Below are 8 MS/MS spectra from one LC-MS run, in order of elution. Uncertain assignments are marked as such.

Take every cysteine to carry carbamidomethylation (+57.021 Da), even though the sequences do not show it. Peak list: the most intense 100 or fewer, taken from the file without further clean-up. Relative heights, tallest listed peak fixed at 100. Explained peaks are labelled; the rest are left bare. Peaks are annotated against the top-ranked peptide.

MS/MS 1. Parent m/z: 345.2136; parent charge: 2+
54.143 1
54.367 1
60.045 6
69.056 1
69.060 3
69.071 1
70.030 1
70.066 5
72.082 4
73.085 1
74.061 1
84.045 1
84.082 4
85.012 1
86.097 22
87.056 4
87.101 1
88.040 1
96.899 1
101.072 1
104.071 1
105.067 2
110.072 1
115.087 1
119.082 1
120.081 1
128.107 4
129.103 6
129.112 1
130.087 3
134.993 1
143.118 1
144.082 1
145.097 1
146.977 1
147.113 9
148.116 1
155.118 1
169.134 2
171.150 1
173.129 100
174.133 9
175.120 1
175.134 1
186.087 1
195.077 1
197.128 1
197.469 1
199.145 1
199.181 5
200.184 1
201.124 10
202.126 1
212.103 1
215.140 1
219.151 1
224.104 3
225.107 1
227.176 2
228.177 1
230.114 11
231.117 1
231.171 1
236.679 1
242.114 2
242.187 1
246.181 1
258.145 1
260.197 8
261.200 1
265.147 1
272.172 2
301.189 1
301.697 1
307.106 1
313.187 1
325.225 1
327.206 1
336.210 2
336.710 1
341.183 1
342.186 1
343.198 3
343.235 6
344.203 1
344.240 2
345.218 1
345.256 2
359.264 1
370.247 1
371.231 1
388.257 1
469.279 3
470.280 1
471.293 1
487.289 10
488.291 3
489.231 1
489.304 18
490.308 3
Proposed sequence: not identified

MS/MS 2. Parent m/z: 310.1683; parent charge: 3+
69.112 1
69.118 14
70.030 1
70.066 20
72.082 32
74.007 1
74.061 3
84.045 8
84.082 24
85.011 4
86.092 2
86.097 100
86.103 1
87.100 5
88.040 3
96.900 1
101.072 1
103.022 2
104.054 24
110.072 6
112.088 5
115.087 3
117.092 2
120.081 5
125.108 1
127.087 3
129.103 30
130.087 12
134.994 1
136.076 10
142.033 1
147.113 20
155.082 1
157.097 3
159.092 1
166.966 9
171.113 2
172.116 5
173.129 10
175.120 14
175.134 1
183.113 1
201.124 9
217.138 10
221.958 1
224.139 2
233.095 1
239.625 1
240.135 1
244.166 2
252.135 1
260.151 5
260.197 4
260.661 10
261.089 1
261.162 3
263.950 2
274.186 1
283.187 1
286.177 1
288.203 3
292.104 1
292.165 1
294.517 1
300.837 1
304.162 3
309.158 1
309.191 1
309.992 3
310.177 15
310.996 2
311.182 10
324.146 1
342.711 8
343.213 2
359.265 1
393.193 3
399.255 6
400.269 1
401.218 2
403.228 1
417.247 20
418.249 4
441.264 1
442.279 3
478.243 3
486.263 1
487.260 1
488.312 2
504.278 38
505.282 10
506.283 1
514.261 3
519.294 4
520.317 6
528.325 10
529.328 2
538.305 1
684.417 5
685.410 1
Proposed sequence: no reliable match

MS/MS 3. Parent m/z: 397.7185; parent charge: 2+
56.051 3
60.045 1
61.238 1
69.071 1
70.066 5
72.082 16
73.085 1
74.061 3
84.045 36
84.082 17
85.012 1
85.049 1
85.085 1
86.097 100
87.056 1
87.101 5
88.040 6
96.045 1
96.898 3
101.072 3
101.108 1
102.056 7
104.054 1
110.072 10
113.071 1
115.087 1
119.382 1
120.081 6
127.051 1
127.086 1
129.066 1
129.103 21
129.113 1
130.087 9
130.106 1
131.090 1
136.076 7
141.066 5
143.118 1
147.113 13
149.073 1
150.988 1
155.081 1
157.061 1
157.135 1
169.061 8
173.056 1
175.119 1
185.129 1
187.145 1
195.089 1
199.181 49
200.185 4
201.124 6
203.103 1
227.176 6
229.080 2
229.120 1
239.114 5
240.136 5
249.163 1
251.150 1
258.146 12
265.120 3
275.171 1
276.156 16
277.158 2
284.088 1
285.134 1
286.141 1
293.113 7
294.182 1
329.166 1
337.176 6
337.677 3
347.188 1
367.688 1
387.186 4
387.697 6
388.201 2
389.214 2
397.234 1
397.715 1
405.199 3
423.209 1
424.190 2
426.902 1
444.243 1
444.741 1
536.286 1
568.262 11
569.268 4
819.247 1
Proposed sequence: not identified

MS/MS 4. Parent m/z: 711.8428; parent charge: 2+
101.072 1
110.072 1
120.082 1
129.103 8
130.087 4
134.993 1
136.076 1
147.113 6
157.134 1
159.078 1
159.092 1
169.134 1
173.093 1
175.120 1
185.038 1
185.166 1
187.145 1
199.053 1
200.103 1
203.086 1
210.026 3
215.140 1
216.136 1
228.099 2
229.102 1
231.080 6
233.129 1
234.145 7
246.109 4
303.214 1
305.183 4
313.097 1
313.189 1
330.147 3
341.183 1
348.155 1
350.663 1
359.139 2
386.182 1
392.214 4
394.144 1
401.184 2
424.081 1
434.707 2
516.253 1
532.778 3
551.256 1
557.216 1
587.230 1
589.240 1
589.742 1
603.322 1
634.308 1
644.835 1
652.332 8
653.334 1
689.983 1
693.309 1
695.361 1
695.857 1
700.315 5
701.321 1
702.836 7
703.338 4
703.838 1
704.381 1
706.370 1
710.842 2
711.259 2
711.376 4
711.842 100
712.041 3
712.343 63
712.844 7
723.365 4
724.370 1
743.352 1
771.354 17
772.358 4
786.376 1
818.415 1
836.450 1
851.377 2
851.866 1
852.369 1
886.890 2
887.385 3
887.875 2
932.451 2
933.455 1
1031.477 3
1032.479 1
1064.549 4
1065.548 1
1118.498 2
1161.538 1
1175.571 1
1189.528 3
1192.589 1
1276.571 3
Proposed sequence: no peptide assigned

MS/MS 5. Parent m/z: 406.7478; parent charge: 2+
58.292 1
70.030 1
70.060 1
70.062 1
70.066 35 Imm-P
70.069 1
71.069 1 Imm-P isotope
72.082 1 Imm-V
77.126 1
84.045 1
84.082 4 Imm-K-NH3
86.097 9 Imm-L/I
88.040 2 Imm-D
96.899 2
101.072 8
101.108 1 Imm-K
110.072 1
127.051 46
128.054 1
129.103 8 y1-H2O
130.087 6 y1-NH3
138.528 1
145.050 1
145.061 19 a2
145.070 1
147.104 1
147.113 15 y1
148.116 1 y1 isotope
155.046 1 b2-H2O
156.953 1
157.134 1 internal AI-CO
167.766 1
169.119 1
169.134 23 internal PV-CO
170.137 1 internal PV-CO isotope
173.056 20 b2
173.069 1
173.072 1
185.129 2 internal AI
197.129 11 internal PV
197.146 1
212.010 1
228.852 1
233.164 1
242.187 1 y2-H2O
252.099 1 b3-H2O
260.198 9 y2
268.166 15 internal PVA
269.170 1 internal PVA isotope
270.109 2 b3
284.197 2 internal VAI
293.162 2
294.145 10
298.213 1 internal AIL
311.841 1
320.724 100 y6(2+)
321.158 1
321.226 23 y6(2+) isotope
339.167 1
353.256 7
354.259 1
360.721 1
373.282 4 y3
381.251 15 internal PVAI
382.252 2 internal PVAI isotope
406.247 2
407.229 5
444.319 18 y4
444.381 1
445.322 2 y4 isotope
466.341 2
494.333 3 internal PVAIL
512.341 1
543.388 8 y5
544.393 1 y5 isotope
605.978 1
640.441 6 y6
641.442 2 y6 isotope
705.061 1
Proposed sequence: GDPVAILK
Probability: 0.95

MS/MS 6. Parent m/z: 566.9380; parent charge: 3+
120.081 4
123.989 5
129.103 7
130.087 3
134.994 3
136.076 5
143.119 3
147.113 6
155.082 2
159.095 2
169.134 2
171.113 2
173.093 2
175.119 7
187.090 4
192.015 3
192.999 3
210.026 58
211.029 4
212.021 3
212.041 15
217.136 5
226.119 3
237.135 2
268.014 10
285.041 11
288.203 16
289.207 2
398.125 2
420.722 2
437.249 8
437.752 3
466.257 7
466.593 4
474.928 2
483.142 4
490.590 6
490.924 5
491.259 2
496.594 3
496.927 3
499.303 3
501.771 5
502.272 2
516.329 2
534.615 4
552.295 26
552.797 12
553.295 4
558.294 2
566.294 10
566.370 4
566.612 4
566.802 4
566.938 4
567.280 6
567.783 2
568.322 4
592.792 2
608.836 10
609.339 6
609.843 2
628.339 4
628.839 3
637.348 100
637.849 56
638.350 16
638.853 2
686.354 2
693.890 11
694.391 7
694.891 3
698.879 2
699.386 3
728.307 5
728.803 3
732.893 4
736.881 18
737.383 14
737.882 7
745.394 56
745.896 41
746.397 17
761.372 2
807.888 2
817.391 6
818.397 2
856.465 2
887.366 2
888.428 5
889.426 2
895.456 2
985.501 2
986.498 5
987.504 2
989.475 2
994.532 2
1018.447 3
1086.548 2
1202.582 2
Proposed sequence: unidentified

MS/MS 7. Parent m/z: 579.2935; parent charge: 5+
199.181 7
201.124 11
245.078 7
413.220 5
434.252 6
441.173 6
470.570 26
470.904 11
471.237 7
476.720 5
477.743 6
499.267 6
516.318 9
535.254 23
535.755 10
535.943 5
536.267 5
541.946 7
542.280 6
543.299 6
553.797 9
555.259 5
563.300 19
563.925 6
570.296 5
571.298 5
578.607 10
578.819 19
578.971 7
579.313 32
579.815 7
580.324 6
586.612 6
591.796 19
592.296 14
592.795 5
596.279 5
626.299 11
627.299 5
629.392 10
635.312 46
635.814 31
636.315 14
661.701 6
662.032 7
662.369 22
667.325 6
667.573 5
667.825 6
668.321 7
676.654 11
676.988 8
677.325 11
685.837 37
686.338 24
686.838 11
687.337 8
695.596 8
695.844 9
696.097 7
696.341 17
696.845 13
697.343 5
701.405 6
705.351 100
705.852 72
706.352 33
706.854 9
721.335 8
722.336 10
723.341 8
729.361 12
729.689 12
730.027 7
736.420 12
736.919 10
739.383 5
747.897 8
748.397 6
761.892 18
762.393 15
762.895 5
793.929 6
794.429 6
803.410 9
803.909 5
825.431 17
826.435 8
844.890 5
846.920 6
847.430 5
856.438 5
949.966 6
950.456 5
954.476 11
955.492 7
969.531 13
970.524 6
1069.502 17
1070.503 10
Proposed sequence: unidentified

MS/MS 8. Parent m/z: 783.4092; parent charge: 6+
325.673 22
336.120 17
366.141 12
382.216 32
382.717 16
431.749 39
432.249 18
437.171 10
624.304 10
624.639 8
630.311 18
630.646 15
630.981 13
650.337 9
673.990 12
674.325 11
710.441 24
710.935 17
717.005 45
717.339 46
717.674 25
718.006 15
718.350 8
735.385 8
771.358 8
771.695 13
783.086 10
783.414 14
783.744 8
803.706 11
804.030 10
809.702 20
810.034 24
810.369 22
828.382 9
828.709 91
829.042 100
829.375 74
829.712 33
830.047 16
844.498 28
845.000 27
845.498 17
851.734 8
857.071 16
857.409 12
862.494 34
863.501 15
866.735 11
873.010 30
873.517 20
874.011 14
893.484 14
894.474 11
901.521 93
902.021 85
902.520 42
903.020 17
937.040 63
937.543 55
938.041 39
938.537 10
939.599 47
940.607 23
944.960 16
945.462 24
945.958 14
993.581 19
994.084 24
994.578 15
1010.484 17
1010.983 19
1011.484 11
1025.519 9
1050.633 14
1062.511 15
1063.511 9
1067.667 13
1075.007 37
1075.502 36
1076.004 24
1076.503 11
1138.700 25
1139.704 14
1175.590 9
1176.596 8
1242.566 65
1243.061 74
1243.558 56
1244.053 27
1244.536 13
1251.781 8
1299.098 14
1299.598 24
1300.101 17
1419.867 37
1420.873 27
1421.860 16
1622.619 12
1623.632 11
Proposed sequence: unassigned

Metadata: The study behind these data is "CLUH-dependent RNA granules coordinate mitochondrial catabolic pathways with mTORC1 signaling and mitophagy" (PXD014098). Taxon: Mus musculus. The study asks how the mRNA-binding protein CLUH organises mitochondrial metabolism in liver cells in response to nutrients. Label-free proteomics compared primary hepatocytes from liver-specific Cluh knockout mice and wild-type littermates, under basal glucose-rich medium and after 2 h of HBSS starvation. Sample details: material: primary hepatocytes; genotype: liver-specific Cluh knockout. enzyme=trypsin. Tandem mass spectra were obtained on Q Exactive by means of HCD fragmentation.